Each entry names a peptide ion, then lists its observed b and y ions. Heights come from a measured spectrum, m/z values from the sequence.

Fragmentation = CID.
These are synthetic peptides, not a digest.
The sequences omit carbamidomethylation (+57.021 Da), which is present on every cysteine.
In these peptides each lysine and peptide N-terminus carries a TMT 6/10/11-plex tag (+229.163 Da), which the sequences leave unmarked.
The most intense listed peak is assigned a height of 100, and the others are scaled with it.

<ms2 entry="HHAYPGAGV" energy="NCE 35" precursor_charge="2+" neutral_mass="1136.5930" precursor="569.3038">
<mz_array>246.14 303.17 367.23 369.70 400.22 418.22 446.73 482.25 504.29 510.76 563.28 575.33 738.39 771.38 892.46</mz_array>
<intensity_array>2.0 1.0 4.0 10.0 91.0 4.0 12.0 42.0 11.0 30.0 13.0 7.0 100.0 2.0 2.0</intensity_array>
<assignment>"y3" "y4" "b1" "b4 2+" "y5" "b5 2+" "b6 2+" "b7 2+" "b2" "b8 2+" "y6" "b3" "b4" "y8" "b6"</assignment>
</ms2>

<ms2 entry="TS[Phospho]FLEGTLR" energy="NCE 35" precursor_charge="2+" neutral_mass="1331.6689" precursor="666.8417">
<mz_array>288.20 331.22 344.70 389.25 418.24 446.27 498.22 501.74 575.31 645.28 688.40 758.37 835.47 887.41 944.43 1002.47 1045.48 1158.56</mz_array>
<intensity_array>7.0 10.0 3.0 4.0 2.0 79.0 22.0 3.0 26.0 31.0 22.0 22.0 100.0 44.0 3.0 7.0 2.0 4.0</intensity_array>
<assignment>"y2" "b1" "y6 2+" "y3" "y7 2+" "y4" "b2" "y8 2+" "y5" "b3" "y6" "b4" "y7" "b5" "b6" "y8" "b7" "b8"</assignment>
</ms2>

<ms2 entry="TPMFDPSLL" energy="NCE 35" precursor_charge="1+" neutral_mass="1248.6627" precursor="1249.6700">
<mz_array>429.27 559.31 706.38 821.41 822.41 918.46 919.46 1005.49 1118.58</mz_array>
<intensity_array>1.0 3.0 6.0 100.0 8.0 2.0 13.0 5.0 20.0</intensity_array>
<assignment>"y4" "b3" "b4" "b5" "y7" "b6" "y8" "b7" "b8"</assignment>
</ms2>

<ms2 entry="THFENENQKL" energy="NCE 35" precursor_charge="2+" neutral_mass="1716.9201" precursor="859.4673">
<mz_array>331.22 429.72 468.28 487.78 489.36 615.35 617.42 694.36 731.46 744.39 793.92 974.55 987.47 1101.52 1103.59 1229.57 1250.66 1387.72</mz_array>
<intensity_array>7.0 2.0 18.0 1.0 14.0 17.0 7.0 24.0 26.0 25.0 100.0 31.0 18.0 7.0 28.0 8.0 30.0 15.0</intensity_array>
<assignment>"b1" "b5 2+" "b2" "y6 2+" "y2" "b3" "y3" "y9 2+" "y4" "b4" "b9 2+" "y6" "b6" "b7" "y7" "b8" "y8" "y9"</assignment>
</ms2>